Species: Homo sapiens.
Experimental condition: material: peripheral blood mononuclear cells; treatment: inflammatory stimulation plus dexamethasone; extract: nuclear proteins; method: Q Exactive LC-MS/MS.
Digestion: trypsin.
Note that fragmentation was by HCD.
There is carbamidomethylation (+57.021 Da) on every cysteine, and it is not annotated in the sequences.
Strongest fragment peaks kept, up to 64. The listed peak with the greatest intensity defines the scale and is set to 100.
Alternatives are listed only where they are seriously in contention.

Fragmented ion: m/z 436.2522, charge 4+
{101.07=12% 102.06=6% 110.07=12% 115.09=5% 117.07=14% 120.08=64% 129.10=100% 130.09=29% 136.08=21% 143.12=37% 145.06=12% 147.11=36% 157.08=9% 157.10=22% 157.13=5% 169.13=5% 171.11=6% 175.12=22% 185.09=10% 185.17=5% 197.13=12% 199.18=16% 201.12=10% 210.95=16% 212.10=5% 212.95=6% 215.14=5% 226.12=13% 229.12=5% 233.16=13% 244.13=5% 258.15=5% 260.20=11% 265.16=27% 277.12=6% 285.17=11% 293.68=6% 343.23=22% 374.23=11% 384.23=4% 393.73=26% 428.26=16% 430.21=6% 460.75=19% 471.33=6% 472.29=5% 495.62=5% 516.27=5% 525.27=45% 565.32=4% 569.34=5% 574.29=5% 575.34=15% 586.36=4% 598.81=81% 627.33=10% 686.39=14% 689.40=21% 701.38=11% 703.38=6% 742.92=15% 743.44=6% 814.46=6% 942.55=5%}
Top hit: SGLLDKWKIDDKPVK (confidence 99%)
Mods: none | Cleavages seen: 9 of 14 | Protein match: Signal peptidase complex subunit 2 (SPCS2, Q15005) | Protein positions: 33-47 | Neutral mass: 1740.980 Da | Order taken from the database: S1-G2, D5-K8, P13-V14
Ion assignments:
{101.07=12% [n/a] 102.06=6% [n/a] 110.07=12% [n/a] 115.09=5% [n/a] 117.07=14% [a2] 120.08=64% [n/a] 129.10=100% [y1-H2O] 130.09=29% [y1-NH3] 136.08=21% [n/a] 143.12=37% [n/a] 145.06=12% [b2] 147.11=36% [y1] 157.08=9% [n/a] 157.10=22% [n/a] 157.13=5% [n/a] 169.13=5% [n/a] 171.11=6% [n/a] 175.12=22% [n/a] 185.09=10% [n/a] 185.17=5% [n/a] 197.13=12% [n/a] 199.18=16% [n/a] 201.12=10% [n/a] 210.95=16% [n/a] 212.10=5% [n/a] 212.95=6% [n/a] 215.14=5% [n/a] 226.12=13% [n/a] 229.12=5% [n/a] 233.16=13% [n/a] 244.13=5% [n/a] 258.15=5% [b3] 260.20=11% [n/a] 265.16=27% [n/a] 277.12=6% [n/a] 285.17=11% [n/a] 293.68=6% [y5++] 343.23=22% [y3] 374.23=11% [n/a] 384.23=4% [n/a] 393.73=26% [n/a] 428.26=16% [n/a] 430.21=6% [int(DKW)] 460.75=19% [n/a] 471.33=6% [y4] 472.29=5% [n/a] 495.62=5% [y12+++] 516.27=5% [n/a] 525.27=45% [n/a] 565.32=4% [n/a] 569.34=5% [n/a] 574.29=5% [n/a] 575.34=15% [n/a] 586.36=4% [y5] 598.81=81% [n/a] 627.33=10% [b11-H2O++] 686.39=14% [y11++] 689.40=21% [n/a] 701.38=11% [y6] 703.38=6% [n/a] 742.92=15% [y12++] 743.44=6% [n/a] 814.46=6% [y7] 942.55=5% [n/a]}